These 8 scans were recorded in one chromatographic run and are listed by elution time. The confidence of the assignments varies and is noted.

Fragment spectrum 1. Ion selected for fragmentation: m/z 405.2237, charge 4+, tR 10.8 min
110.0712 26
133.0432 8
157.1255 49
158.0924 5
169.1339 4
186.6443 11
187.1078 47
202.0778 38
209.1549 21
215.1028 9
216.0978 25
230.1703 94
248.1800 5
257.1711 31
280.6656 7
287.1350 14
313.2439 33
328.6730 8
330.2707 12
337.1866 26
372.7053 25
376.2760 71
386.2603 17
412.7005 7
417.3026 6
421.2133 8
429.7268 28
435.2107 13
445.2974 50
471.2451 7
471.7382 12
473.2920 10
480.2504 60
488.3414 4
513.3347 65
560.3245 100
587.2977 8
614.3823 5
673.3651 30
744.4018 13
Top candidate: SK[+229.1629]DVTNAC[+57.0215]HK[+229.1629]
Posterior probability: 0.99
Theoretical neutral mass: 1616.8710 Da; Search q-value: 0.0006; Protein match: Fumarate hydratase class I (EU348_13525, A0A411DP99); Residues: 462-471
Identified fragments:
110.0712 26 immonium H
133.0432 8 immonium C(cam)
157.1255 49 ?
158.0924 5 ?
169.1339 4 ?
186.6443 11 ?
187.1078 47 int(DV-CO)
202.0778 38 ?
209.1549 21 ?
215.1028 9 int(DV)
216.0978 25 int(TN)
230.1703 94 tag ion
248.1800 5 ?
257.1711 31 y2++
280.6656 7 b3++
287.1350 14 int(TNA)
313.2439 33 ?
328.6730 8 y3-NH3++
330.2707 12 ?
337.1866 26 y3++
372.7053 25 y4++
376.2760 71 y1
386.2603 17 ?
412.7005 7 ?
417.3026 6 a2
421.2133 8 y5-NH3++
429.7268 28 y5++
435.2107 13 ?
445.2974 50 b2
471.2451 7 y6-H2O++
471.7382 12 y6-NH3++
473.2920 10 int(K[+229.1629]D)
480.2504 60 y6++
488.3414 4 ?
513.3347 65 y2
560.3245 100 b3
587.2977 8 y8++
614.3823 5 ?
673.3651 30 y3
744.4018 13 y4

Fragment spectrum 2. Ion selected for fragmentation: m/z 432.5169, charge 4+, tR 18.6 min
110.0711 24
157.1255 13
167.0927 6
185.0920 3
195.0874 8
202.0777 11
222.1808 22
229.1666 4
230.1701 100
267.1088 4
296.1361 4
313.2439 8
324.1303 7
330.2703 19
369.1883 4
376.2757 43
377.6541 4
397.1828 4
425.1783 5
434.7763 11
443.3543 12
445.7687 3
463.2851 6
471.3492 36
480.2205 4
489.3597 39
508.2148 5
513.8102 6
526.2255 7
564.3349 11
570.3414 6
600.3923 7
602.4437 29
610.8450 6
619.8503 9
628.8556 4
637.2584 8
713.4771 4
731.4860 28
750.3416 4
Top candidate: K[+229.1629]LETTGHEIIK[+229.1629]
Posterior probability: 0.98
Theoretical neutral mass: 1726.0395 Da; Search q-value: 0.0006
Identified fragments:
110.0711 24 immonium H
157.1255 13 ?
167.0927 6 int(GH-CO)
185.0920 3 ?
195.0874 8 int(GH)
202.0777 11 ?
222.1808 22 ?
229.1666 4 ?
230.1701 100 tag ion
267.1088 4 int(HE)
296.1361 4 int(TGH)
313.2439 8 ?
324.1303 7 int(GHE)
330.2703 19 a1
369.1883 4 ?
376.2757 43 y1
377.6541 4 ?
397.1828 4 int(TTGH)
425.1783 5 int(TGHE)
434.7763 11 y5++
443.3543 12 a2
445.7687 3 ?
463.2851 6 y6++
471.3492 36 b2
480.2205 4 ?
489.3597 39 y2
508.2148 5 ?
513.8102 6 y7++
526.2255 7 ?
564.3349 11 y8++
570.3414 6 ?
600.3923 7 b3
602.4437 29 y3
610.8450 6 b9-H2O++
619.8503 9 b9++
628.8556 4 y9++
637.2584 8 ?
713.4771 4 y4-H2O
731.4860 28 y4
750.3416 4 ?

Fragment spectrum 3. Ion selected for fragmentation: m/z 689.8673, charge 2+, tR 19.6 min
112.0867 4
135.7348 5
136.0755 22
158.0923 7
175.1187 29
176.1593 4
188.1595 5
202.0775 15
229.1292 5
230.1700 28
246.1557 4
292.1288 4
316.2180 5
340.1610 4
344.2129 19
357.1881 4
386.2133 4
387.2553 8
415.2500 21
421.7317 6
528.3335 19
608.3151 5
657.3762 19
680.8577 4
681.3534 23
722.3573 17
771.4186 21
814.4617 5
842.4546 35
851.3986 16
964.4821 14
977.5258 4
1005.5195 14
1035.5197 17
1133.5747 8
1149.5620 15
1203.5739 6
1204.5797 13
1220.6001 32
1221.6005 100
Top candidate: [+229.1629]-NAIENAYQAR
Posterior probability: 0.99
Theoretical neutral mass: 1377.7204 Da; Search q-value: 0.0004; Protein match: RNA ligase (ATP) (EU348_14590, A0A411DPP0); Residues: 7-16
Identified fragments:
112.0867 4 immonium R-NH3
135.7348 5 ?
136.0755 22 immonium Y
158.0923 7 y1-NH3
175.1187 29 y1
176.1593 4 ?
188.1595 5 ?
202.0775 15 ?
229.1292 5 y2-NH3
230.1700 28 tag ion
246.1557 4 y2
292.1288 4 int(YQ)
316.2180 5 a1
340.1610 4 ?
344.2129 19 b1
357.1881 4 y3-NH3
386.2133 4 ?
387.2553 8 a2
415.2500 21 b2
421.7317 6 ?
528.3335 19 b3
608.3151 5 y5
657.3762 19 b4
680.8577 4 parent-H2O++
681.3534 23 parent-NH3++
722.3573 17 y6
771.4186 21 b5
814.4617 5 a6
842.4546 35 b6
851.3986 16 y7
964.4821 14 y8
977.5258 4 a7
1005.5195 14 b7
1035.5197 17 y9
1133.5747 8 b8
1149.5620 15 ?
1203.5739 6 ?
1204.5797 13 ?
1220.6001 32 ?
1221.6005 100 ?

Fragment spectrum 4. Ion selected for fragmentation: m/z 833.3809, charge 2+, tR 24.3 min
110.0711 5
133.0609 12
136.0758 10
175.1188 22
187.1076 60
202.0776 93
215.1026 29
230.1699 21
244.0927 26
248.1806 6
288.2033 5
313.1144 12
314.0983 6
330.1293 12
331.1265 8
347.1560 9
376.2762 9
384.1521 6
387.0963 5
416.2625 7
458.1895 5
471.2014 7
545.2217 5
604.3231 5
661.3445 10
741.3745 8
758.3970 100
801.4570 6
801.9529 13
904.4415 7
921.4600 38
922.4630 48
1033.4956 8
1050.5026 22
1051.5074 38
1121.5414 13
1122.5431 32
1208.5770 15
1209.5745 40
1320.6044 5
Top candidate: DVDQSAEYPGGMGALR
Posterior probability: 0.99
Theoretical neutral mass: 1664.7464 Da; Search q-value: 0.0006
Identified fragments:
110.0711 5 ?
133.0609 12 ?
136.0758 10 immonium Y
175.1188 22 y1
187.1076 60 a2
202.0776 93 ?
215.1026 29 b2
230.1699 21 ?
244.0927 26 int(DQ)
248.1806 6 ?
288.2033 5 y2
313.1144 12 int(DQS-H2O)
314.0983 6 ?
330.1293 12 b3
331.1265 8 int(DQS)
347.1560 9 ?
376.2762 9 ?
384.1521 6 ?
387.0963 5 ?
416.2625 7 y4
458.1895 5 b4
471.2014 7 int(PGGMGA)
545.2217 5 b5
604.3231 5 y6
661.3445 10 y7
741.3745 8 y8-NH3
758.3970 100 y8
801.4570 6 ?
801.9529 13 ?
904.4415 7 y9-NH3
921.4600 38 y9
922.4630 48 ?
1033.4956 8 ?
1050.5026 22 y10
1051.5074 38 ?
1121.5414 13 y11
1122.5431 32 ?
1208.5770 15 y12
1209.5745 40 ?
1320.6044 5 ?

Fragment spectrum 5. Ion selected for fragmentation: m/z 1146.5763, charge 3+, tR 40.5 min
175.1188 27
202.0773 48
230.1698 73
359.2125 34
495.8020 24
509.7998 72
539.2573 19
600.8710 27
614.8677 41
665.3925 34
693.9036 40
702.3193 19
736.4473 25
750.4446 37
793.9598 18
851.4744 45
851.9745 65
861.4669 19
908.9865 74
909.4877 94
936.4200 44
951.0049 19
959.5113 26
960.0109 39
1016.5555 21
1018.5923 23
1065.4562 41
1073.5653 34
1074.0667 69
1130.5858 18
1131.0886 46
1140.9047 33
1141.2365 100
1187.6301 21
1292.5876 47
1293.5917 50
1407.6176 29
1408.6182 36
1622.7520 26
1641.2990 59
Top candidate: EK[+229.1629]SSK[+229.1629]PITGLSDDTIDNIESFYSNYR
Posterior probability: 0.90
Theoretical neutral mass: 3436.7404 Da; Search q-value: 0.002; Protein match: WG repeat-containing protein (EU348_17940, A0A411DRH0); Residues: 264-289
Identified fragments:
175.1188 27 y1
202.0773 48 ?
230.1698 73 tag ion
359.2125 34 ?
495.8020 24 ?
509.7998 72 ?
539.2573 19 y4
600.8710 27 ?
614.8677 41 ?
665.3925 34 ?
693.9036 40 ?
702.3193 19 y5
736.4473 25 ?
750.4446 37 ?
793.9598 18 ?
851.4744 45 ?
851.9745 65 ?
861.4669 19 ?
908.9865 74 ?
909.4877 94 ?
936.4200 44 y7
951.0049 19 b14-NH3++
959.5113 26 ?
960.0109 39 ?
1016.5555 21 ?
1018.5923 23 ?
1065.4562 41 y8
1073.5653 34 ?
1074.0667 69 ?
1130.5858 18 ?
1131.0886 46 ?
1140.9047 33 parent-NH3+++
1141.2365 100 parent-NH3+++ 13C
1187.6301 21 ?
1292.5876 47 y10
1293.5917 50 y10 13C
1407.6176 29 y11
1408.6182 36 y11 13C
1622.7520 26 ?
1641.2990 59 ?

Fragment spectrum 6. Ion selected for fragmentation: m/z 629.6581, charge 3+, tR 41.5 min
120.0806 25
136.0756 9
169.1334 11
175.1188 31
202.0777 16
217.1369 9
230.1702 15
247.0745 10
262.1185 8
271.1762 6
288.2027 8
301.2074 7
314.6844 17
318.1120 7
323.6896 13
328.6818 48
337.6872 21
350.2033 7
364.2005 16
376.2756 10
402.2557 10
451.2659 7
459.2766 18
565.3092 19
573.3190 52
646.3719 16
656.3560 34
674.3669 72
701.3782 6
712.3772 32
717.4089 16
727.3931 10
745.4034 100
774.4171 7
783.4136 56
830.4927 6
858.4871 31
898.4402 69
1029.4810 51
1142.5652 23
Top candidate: [+229.1629]-ATGNTALMDAFNYIR
Posterior probability: 0.99
Theoretical neutral mass: 1885.9559 Da; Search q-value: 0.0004
Identified fragments:
120.0806 25 immonium F
136.0756 9 immonium Y
169.1334 11 ?
175.1188 31 y1
202.0777 16 ?
217.1369 9 ?
230.1702 15 tag ion
247.0745 10 int(MD)
262.1185 8 int(FN)
271.1762 6 y2-NH3
288.2027 8 y2
301.2074 7 b1
314.6844 17 ?
318.1120 7 int(MDA)
323.6896 13 ?
328.6818 48 ?
337.6872 21 ?
350.2033 7 ?
364.2005 16 ?
376.2756 10 ?
402.2557 10 b2
451.2659 7 y3
459.2766 18 b3
565.3092 19 y4
573.3190 52 b4
646.3719 16 a5
656.3560 34 b5-H2O
674.3669 72 b5
701.3782 6 ?
712.3772 32 y5
717.4089 16 a6
727.3931 10 b6-H2O
745.4034 100 b6
774.4171 7 ?
783.4136 56 y6
830.4927 6 a7
858.4871 31 b7
898.4402 69 y7
1029.4810 51 y8
1142.5652 23 y9

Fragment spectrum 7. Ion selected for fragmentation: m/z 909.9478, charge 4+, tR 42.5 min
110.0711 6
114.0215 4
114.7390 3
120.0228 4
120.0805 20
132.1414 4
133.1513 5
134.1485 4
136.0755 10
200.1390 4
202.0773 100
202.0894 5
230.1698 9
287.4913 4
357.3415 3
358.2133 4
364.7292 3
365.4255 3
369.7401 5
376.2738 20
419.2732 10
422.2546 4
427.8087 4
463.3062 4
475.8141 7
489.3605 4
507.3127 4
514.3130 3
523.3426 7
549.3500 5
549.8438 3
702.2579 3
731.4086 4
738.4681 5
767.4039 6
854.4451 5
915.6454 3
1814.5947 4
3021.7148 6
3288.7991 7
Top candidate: [+229.1629]-VPAIQVLFEYFTAPDEENTEEMSDEFK[+229.1629]
Posterior probability: 0.60
Other possibilities: other (0.40)
Identified fragments:
110.0711 6 ?
114.0215 4 ?
114.7390 3 ?
120.0228 4 ?
120.0805 20 immonium F
132.1414 4 ?
133.1513 5 ?
134.1485 4 ?
136.0755 10 immonium Y
200.1390 4 ?
202.0773 100 ?
202.0894 5 ?
230.1698 9 tag ion
287.4913 4 ?
357.3415 3 ?
358.2133 4 ?
364.7292 3 ?
365.4255 3 ?
369.7401 5 ?
376.2738 20 y1
419.2732 10 ?
422.2546 4 ?
427.8087 4 ?
463.3062 4 ?
475.8141 7 ?
489.3605 4 ?
507.3127 4 ?
514.3130 3 ?
523.3426 7 y2
549.3500 5 ?
549.8438 3 ?
702.2579 3 ?
731.4086 4 ?
738.4681 5 b5
767.4039 6 y4
854.4451 5 y5
915.6454 3 ?
1814.5947 4 ?
3021.7148 6 ?
3288.7991 7 ?

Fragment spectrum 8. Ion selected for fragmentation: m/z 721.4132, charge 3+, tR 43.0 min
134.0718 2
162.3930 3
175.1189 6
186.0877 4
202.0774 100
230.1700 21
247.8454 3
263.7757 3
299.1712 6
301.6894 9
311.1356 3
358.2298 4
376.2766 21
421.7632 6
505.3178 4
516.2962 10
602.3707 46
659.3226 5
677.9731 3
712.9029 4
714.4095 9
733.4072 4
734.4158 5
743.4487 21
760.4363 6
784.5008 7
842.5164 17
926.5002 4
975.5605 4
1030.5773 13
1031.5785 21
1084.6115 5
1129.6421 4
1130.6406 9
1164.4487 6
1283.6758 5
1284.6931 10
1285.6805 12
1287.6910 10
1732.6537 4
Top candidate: [+229.1629]-IATLDVMGVLNAMPEK[+229.1629] selected as M+2
Posterior probability: 0.99
Theoretical neutral mass: 2159.2100 Da
Identified fragments:
134.0718 2 ?
162.3930 3 ?
175.1189 6 ?
186.0877 4 int(NA)
202.0774 100 ?
230.1700 21 tag ion
247.8454 3 ?
263.7757 3 ?
299.1712 6 int(LNA)
301.6894 9 y3++
311.1356 3 ?
358.2298 4 ?
376.2766 21 y1
421.7632 6 ?
505.3178 4 y2
516.2962 10 y7++
602.3707 46 y3
659.3226 5 ?
677.9731 3 ?
712.9029 4 ?
714.4095 9 ?
733.4072 4 y4
734.4158 5 y4 13C
743.4487 21 b5
760.4363 6 ?
784.5008 7 ?
842.5164 17 b6
926.5002 4 ?
975.5605 4 ?
1030.5773 13 b8
1031.5785 21 y7
1084.6115 5 ?
1129.6421 4 b9
1130.6406 9 y8
1164.4487 6 ?
1283.6758 5 ?
1284.6931 10 ?
1285.6805 12 ?
1287.6910 10 ?
1732.6537 4 ?

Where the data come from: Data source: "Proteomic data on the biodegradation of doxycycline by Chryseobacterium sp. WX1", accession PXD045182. Organism: Chryseobacterium sp. P567. Sample conditions: strain: WX1; material: cells; time: 24 h; medium: doxycycline degradation medium. Digestion: trypsin. Fragmentation was carried out by HCD, with Orbitrap Exploris 480 as the instrument.